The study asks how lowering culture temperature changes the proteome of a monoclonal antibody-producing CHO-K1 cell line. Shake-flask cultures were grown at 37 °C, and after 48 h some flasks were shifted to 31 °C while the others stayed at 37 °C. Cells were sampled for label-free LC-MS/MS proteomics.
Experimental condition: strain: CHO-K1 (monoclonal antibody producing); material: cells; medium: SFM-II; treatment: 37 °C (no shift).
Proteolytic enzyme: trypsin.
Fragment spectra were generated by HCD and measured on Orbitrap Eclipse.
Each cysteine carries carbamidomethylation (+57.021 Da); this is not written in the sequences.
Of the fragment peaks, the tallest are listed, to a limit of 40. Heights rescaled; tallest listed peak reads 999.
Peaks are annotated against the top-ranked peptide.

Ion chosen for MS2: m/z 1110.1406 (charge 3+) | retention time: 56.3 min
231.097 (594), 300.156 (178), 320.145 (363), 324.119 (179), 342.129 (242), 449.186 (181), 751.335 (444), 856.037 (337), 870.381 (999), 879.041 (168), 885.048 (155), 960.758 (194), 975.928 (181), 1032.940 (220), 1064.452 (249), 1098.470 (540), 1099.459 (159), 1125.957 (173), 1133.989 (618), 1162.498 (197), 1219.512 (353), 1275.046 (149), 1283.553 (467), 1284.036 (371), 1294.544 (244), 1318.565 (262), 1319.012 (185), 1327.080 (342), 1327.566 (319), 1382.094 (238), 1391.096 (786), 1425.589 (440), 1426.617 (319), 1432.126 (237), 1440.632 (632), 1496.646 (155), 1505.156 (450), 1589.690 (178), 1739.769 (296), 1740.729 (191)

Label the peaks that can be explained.
320.145 → y3
449.186 → y4
1589.690 → y15
300.156 → b3
751.335 → b8
1064.452 → b11
1294.544 → b13
1425.589 → b14
1739.769 → b17
870.381 → b17++
975.928 → b19++
1032.940 → b20++
1098.470 → b21++
1133.989 → b22++
1162.498 → b23++
1219.512 → b24++
1283.553 → b25++
1327.080 → b26++
1391.096 → b27++
1440.632 → b28++
1505.156 → b29++
1275.046 → b25-NH3++
1318.565 → b26-NH3++
1382.094 → b27-H2O++
1432.126 → b28-NH3++
1496.646 → b29-NH3++
231.097 → internal-TE

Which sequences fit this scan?
AEVAAGDHPTDTEMKGEPNNMAGNQSQVETEA
How sure: 0.99
Could also be: none

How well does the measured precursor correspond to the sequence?
The calculated m/z comes out at 1110.1491, for an error of -7.7 ppm.

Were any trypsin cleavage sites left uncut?
1, namely after K15.

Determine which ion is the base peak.
The peak at m/z 870.381 is the ion b17++, which here means the first 17 residues (AEVAAGDHPTDTEMKGE), charge 2+.